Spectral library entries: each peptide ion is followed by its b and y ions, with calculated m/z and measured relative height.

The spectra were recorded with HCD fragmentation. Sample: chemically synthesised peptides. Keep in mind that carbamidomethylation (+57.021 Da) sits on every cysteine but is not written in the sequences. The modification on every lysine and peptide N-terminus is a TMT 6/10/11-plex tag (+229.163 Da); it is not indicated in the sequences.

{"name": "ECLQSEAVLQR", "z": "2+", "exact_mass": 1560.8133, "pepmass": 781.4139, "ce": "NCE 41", "ions": [
  {"mz": 175.119, "intensity": 100, "ann": "y1+"},
  {"mz": 519.243, "intensity": 75, "ann": "b2+"},
  {"mz": 976.461, "intensity": 65, "ann": "b6+"},
  {"mz": 1047.498, "intensity": 64, "ann": "b7+"},
  {"mz": 359.213, "intensity": 60, "ann": "b1+"},
  {"mz": 760.386, "intensity": 55, "ann": "b4+"},
  {"mz": 632.328, "intensity": 47, "ann": "b3+"},
  {"mz": 586.367, "intensity": 45, "ann": "y5+"},
  {"mz": 416.262, "intensity": 38, "ann": "y3+"},
  {"mz": 515.330, "intensity": 35, "ann": "y4+"},
  {"mz": 847.418, "intensity": 32, "ann": "b5+"},
  {"mz": 1203.615, "intensity": 27, "ann": "y10+"},
  {"mz": 930.500, "intensity": 22, "ann": "y8+"},
  {"mz": 1146.566, "intensity": 22, "ann": "b8+"},
  {"mz": 802.442, "intensity": 20, "ann": "y7+"},
  {"mz": 1043.584, "intensity": 18, "ann": "y9+"},
  {"mz": 303.178, "intensity": 17, "ann": "y2+"},
  {"mz": 1387.709, "intensity": 12, "ann": "b10+"},
  {"mz": 715.410, "intensity": 10, "ann": "y6+"},
  {"mz": 1259.650, "intensity": 4, "ann": "b9+"}
]}

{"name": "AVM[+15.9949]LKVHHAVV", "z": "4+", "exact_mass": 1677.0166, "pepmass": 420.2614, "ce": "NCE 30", "ions": [
  {"mz": 464.285, "intensity": 100, "ann": "b8+++"},
  {"mz": 487.964, "intensity": 97, "ann": "b9+++"},
  {"mz": 627.394, "intensity": 81, "ann": "b7++"},
  {"mz": 118.086, "intensity": 29, "ann": "y1+"},
  {"mz": 558.864, "intensity": 22, "ann": "b6++"},
  {"mz": 400.276, "intensity": 20, "ann": "b2+"},
  {"mz": 509.330, "intensity": 17, "ann": "b5++"},
  {"mz": 418.598, "intensity": 16, "ann": "b7+++"},
  {"mz": 520.986, "intensity": 15, "ann": "b10+++"},
  {"mz": 509.822, "intensity": 10, "ann": "y7++"},
  {"mz": 547.311, "intensity": 10, "ann": "b3+"},
  {"mz": 301.207, "intensity": 6, "ann": "b1+"},
  {"mz": 217.155, "intensity": 4, "ann": "y2+"},
  {"mz": 562.310, "intensity": 2, "ann": "y5+"},
  {"mz": 566.364, "intensity": 2, "ann": "y8++"},
  {"mz": 425.251, "intensity": 1, "ann": "y4+"}
]}

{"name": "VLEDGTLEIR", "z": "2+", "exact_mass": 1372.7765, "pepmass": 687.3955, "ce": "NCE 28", "ions": [
  {"mz": 288.203, "intensity": 100, "ann": "y2+"},
  {"mz": 688.399, "intensity": 47, "ann": "y6+"},
  {"mz": 686.392, "intensity": 34, "ann": "b4+"},
  {"mz": 329.239, "intensity": 31, "ann": "b1+"},
  {"mz": 1086.588, "intensity": 25, "ann": "b8+"},
  {"mz": 175.119, "intensity": 24, "ann": "y1+"},
  {"mz": 442.323, "intensity": 11, "ann": "b2+"},
  {"mz": 1045.552, "intensity": 11, "ann": "y9+"},
  {"mz": 571.365, "intensity": 10, "ann": "b3+"},
  {"mz": 803.426, "intensity": 5, "ann": "y7+"},
  {"mz": 844.461, "intensity": 5, "ann": "b6+"},
  {"mz": 932.468, "intensity": 4, "ann": "y8+"},
  {"mz": 957.545, "intensity": 4, "ann": "b7+"},
  {"mz": 1199.672, "intensity": 4, "ann": "b9+"},
  {"mz": 417.246, "intensity": 2, "ann": "y3+"},
  {"mz": 743.414, "intensity": 1, "ann": "b5+"}
]}

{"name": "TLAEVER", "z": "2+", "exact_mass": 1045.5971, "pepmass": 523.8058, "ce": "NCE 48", "ions": [
  {"mz": 175.119, "intensity": 100, "ann": "y1+"},
  {"mz": 644.382, "intensity": 62, "ann": "b4+"},
  {"mz": 515.339, "intensity": 56, "ann": "b3+"},
  {"mz": 444.302, "intensity": 44, "ann": "b2+"},
  {"mz": 331.218, "intensity": 36, "ann": "b1+"},
  {"mz": 403.230, "intensity": 22, "ann": "y3+"},
  {"mz": 716.394, "intensity": 9, "ann": "y6+"},
  {"mz": 603.310, "intensity": 8, "ann": "y5+"},
  {"mz": 304.162, "intensity": 7, "ann": "y2+"},
  {"mz": 532.273, "intensity": 4, "ann": "y4+"},
  {"mz": 743.450, "intensity": 4, "ann": "b5+"}
]}